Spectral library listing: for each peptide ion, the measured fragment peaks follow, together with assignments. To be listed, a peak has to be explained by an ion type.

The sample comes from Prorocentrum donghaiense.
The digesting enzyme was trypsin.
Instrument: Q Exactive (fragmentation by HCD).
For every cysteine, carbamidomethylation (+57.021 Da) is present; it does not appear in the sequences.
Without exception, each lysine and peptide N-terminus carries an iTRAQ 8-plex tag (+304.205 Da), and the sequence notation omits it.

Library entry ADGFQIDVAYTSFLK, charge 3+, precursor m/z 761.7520
<pre>
101.071: 192 = Q immonium
136.076: 999 = Y immonium
187.108: 117 = int. DV-28
207.113: 201 = int. AY-28
215.102: 118 = int. DV
229.118: 203 = int. ID
235.108: 126 = int. AY
305.210: 185 = tag ion
357.173: 115 = int. QID
376.247: 357 = b1
451.315: 940 = y1
491.273: 487 = b2
548.295: 561 = b3
564.400: 548 = y2
667.369: 128 = a4
695.363: 577 = b4
711.466: 254 = y3
798.498: 300 = y4
823.421: 850 = b5
899.546: 240 = y5
936.506: 158 = b6
1051.532: 965 = b7
1150.599: 180 = b8
1221.634: 243 = b9
</pre>
Confidence in the match: near certain, 99%

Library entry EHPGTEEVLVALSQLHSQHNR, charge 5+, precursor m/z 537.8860
<pre>
101.071: 122 = Q immonium
110.071: 289 = H immonium
157.133: 136 = int. AL-28
171.113: 93 = int. VA
175.119: 115 = y1
185.129: 85 = int. AL
216.098: 126 = int. SQ
305.209: 146 = tag ion
434.251: 188 = b1
478.241: 182 = b6^2
514.213: 111 = int. PGTEE
542.762: 999 = b7^2
553.775: 200 = y9^2
571.310: 339 = b2
592.296: 392 = b8^2
610.316: 123 = y10^2
641.311: 253 = y5
645.834: 176 = y11^2
648.841: 84 = b9^2
778.364: 255 = y6
891.453: 112 = y7
</pre>
Confidence in the match: near certain, 99%